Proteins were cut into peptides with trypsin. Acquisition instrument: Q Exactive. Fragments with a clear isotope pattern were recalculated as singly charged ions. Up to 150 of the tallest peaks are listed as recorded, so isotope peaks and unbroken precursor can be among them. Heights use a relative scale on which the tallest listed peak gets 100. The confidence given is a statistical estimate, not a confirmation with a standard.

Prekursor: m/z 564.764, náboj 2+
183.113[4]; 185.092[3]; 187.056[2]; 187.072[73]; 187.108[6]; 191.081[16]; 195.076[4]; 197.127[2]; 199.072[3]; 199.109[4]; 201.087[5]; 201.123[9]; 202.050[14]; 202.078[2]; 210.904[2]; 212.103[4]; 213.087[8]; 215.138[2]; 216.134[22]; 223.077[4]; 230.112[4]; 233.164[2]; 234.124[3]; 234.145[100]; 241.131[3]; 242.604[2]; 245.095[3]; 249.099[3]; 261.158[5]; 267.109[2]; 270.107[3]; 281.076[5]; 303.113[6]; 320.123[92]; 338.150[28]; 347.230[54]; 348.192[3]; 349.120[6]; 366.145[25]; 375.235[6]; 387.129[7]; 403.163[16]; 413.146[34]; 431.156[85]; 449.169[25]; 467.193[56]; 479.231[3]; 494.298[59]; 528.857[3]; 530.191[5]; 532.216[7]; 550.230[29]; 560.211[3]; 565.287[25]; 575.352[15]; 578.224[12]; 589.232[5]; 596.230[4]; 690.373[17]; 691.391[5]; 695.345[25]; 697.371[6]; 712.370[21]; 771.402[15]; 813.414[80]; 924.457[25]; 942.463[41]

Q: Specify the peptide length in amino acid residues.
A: 10 residues long.

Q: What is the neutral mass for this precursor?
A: 1127.513 Da, i.e. (m/z − 1.00728) × 2.

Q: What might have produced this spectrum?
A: SVM[Oxidation]DEFGISK
Confidence: 0.90

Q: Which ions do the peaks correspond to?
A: b2 = 187.108, y2-H2O = 216.134, y2 = 234.145, y3 = 347.230, b4-H2O = 431.156, b4 = 449.169

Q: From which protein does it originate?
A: Tigger transposable element-derived protein 7 (TIGD7, Q6NT04), residues 30 to 39.